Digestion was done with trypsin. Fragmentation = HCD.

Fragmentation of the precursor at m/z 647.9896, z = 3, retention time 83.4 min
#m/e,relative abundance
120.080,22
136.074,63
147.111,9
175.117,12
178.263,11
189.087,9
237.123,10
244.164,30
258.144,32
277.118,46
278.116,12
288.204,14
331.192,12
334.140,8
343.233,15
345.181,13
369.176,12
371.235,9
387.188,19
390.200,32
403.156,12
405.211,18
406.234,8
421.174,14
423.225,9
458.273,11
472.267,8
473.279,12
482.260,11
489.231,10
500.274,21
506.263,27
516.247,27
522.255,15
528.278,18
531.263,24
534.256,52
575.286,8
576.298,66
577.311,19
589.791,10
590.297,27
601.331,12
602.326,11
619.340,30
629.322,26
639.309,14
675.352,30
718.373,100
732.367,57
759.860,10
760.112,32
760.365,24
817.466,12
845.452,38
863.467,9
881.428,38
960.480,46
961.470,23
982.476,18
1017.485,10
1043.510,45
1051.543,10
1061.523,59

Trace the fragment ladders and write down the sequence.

The precursor is at m/z 647.9896, its charge is 3+, and its neutral mass is 1940.947 Da.

y series from the C-terminal end, starting value H2O + H+ (19.018):
y1 147.111: +128.093 = K
y2 244.164: +97.053 = P
y3 331.192: +87.028 = S
y? 576.298: +245.106 = an unassigned stretch
y? 718.373: +142.075 = a gap consistent with A + A
y? 881.428: +163.055 = Y
y? 982.476: +101.048 = T
MH+ exceeds the last y ion by 959.48, corresponding to an unassigned stretch

b series, read from the N-terminus, starting from a proton (1.007):
b? 528.278: +527.271 = an unassigned stretch
b? 675.352: +147.074 = F
b? 732.367: +57.015 = G
b? 845.452: +113.085 = L/I
b? 960.480: +115.028 = D
b? 1061.523: +101.043 = T

Reading, N- to C-terminus: {527.271}FGLDTY{142.075}{245.106}SPK (unresolved stretches are given as masses). Read L as L or I.

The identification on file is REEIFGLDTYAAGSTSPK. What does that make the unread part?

The gap of 527.271 is REEI, calculated 527.270.
The gap of 142.075 is AA, calculated 142.074.
The gap of 245.106 is GST, calculated 245.101.
Total: 1940.948 Da calculated, 1940.947 Da from the precursor.

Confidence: confident, 99%
Peaks accounted for: 147.111 = y1+, 244.164 = y2+, 331.192 = y3+, 576.298 = y6+, 718.373 = y8+, 881.428 = y9+, 982.476 = y10+, 528.278 = b4+, 675.352 = b5+, 732.367 = b6+, 845.452 = b7+, 423.225 = b7++, 960.480 = b8+, 1061.523 = b9+, 531.263 = b9++, 629.322 = y7-H2O+, 1043.510 = b9-H2O+, 522.255 = b9-H2O++, 639.309 = b11-H2O++, 189.087 = int ST, 387.188 = int GLDT, 390.200 = int EIF, 120.080 = F immonium, 136.074 = Y immonium